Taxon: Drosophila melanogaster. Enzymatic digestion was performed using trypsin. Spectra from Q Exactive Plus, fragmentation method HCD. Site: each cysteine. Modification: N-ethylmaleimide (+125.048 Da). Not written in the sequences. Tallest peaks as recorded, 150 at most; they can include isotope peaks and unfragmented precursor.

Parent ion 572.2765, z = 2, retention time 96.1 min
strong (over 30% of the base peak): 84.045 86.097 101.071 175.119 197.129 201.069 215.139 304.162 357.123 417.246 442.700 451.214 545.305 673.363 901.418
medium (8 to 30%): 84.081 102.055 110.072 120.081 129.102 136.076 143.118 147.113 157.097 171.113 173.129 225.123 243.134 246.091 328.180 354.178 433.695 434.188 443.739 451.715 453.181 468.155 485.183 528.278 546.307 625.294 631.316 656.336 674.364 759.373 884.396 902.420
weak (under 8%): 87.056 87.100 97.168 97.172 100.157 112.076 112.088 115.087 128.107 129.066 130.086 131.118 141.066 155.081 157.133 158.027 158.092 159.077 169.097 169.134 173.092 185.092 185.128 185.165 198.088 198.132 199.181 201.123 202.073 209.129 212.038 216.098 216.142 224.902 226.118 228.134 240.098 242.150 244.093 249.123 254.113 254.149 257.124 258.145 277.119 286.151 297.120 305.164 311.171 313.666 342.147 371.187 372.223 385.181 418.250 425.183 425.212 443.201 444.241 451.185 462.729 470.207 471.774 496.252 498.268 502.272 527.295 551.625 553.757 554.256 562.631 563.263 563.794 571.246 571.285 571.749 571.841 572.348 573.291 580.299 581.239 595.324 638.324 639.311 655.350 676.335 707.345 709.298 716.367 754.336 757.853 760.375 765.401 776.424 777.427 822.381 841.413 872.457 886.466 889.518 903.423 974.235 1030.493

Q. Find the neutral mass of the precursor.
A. It is 1142.538 Da, since (m/z − 1.00728) × 2 gives that value.

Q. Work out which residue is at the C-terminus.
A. R = arginine.

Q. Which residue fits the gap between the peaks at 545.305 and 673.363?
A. Measured gap 128.058 versus residue mass 128.059: a match to glutamine (Q).

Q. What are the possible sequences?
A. ELCQQLER - very strong, 99%

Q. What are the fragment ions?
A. 175.119 -> y1, 304.162 -> y2, 417.246 -> y3, 545.305 -> y4, 673.363 -> y5, 901.418 -> y6, 451.214 -> y6^2+, 243.134 -> b2, 158.092 -> y1-17, 286.151 -> y2-18, 527.295 -> y4-18, 528.278 -> y4-17, 655.350 -> y5-18, 656.336 -> y5-17, 328.180 -> y5-18^2+, 884.396 -> y6-17, 442.700 -> y6-17^2+, 225.123 -> b2-18, 453.181 -> b3-18, 581.239 -> b4-18, 709.298 -> b5-18, 822.381 -> b6-18, 102.055 -> a1, 215.139 -> a2, 242.150 -> int(QL), 257.124 -> int(QQ), 342.147 -> int(LC), 357.123 -> int(CQ), 470.207 -> int(LCQ), 485.183 -> int(CQQ), 84.045 -> immonium E-18, 86.097 -> immonium L/I, 101.071 -> immonium Q, 112.088 -> immonium R-17, 87.100 -> immonium L/I isotope, 216.142 -> a2 isotope, 305.164 -> y2 isotope, 418.250 -> y3 isotope, 443.201 -> y6-17^2+ isotope, 451.715 -> y6^2+ isotope, 546.307 -> y4 isotope, 674.364 -> y5 isotope, 902.420 -> y6 isotope, 903.423 -> y6 2nd isotope